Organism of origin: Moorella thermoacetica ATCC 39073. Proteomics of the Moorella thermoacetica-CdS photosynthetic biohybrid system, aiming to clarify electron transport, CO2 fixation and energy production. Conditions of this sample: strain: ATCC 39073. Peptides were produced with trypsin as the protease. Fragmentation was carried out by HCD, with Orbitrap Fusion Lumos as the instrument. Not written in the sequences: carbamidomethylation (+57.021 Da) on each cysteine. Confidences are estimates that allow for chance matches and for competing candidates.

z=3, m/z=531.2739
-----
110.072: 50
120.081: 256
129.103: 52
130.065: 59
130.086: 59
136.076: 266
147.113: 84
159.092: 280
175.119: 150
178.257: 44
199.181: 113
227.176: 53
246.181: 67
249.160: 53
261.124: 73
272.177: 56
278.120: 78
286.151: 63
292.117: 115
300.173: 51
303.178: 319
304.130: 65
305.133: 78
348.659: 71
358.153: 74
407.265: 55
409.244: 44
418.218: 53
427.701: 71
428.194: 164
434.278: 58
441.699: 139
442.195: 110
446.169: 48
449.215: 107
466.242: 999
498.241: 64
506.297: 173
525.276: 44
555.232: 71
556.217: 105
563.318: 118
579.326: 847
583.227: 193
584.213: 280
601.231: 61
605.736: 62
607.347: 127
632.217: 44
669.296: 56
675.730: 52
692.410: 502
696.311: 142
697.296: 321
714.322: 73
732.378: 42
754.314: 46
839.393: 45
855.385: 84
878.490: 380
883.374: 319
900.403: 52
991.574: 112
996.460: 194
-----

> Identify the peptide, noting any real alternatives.
QDYGHLWIIYGAR (prob. 0.99)

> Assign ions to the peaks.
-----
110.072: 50 imm(H)
120.081: 256 ?
129.103: 52 ?
130.065: 59 ?
130.086: 59 ?
136.076: 266 imm(Y)
147.113: 84 ?
159.092: 280 imm(W)
175.119: 150 y1
178.257: 44 ?
199.181: 113 internal II-CO
227.176: 53 internal II
246.181: 67 ?
249.160: 53 ?
261.124: 73 ?
272.177: 56 internal LW-CO
278.120: 78 ?
286.151: 63 y3-NH3
292.117: 115 b5-H2O 2+
300.173: 51 internal LW
303.178: 319 y3
304.130: 65 ?
305.133: 78 ?
348.659: 71 b6-H2O 2+
358.153: 74 internal YGH
407.265: 55 ?
409.244: 44 ?
418.218: 53 ?
427.701: 71 ?
428.194: 164 ?
434.278: 58 ?
441.699: 139 b7-H2O 2+
442.195: 110 b7-NH3 2+
446.169: 48 b4-H2O
449.215: 107 y4-NH3
466.242: 999 y4
498.241: 64 b8-H2O 2+
506.297: 173 ?
525.276: 44 ?
555.232: 71 ?
556.217: 105 ?
563.318: 118 ?
579.326: 847 y5
583.227: 193 b5-H2O
584.213: 280 b5-NH3
601.231: 61 ?
605.736: 62 ?
607.347: 127 ?
632.217: 44 ?
669.296: 56 ?
675.730: 52 ?
692.410: 502 y6
696.311: 142 b6-H2O
697.296: 321 b6-NH3
714.322: 73 b6
732.378: 42 y12 2+
754.314: 46 ?
839.393: 45 ?
855.385: 84 ?
878.490: 380 y7
883.374: 319 b7-NH3
900.403: 52 b7
991.574: 112 y8
996.460: 194 b8-NH3
-----